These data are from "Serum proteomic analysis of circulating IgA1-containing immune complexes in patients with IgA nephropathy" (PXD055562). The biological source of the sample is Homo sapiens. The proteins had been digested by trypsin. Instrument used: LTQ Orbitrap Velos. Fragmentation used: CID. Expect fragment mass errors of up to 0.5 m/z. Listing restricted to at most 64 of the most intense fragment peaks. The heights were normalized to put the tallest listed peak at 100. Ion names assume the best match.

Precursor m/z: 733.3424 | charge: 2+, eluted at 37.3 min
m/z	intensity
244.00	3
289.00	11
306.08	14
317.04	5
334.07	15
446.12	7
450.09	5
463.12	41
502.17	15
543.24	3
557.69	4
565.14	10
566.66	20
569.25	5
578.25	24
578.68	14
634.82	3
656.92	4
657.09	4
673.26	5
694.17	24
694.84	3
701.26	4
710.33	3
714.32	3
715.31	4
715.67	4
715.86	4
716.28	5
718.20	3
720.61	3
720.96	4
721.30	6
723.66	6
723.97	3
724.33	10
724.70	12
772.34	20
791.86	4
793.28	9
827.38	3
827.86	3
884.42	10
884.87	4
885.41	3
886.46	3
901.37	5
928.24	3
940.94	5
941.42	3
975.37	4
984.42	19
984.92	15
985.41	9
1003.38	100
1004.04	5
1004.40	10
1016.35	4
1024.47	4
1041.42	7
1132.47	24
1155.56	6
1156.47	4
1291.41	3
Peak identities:
- y3, 450.09
- y4, 565.14
- y5, 694.17
- y6, 793.28
- y8, 1003.38
- y8^2, 502.17
- y9, 1132.47
- y9^2, 566.66
- b2, 334.07
- b3, 463.12
- b5, 673.26
- b6, 772.34
- b7, 901.37
- b8, 1016.35
- b10, 1291.41
- b3-NH3, 446.12
- a2, 306.08
- precursor-H2O^2, 724.33
Likeliest peptide: WFEPLVEDM[Oxidation]QR (0.99)
Formula: C66H96N16O20S | Calculated mass: 1464.6708 Da | Bonds covered: 7 of 10 | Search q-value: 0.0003 | Protein match: Apolipoprotein E (APOE, P02649) | Position in protein: 282-292 | Species: Homo sapiens | Peptide ends: one end was not made by the enzyme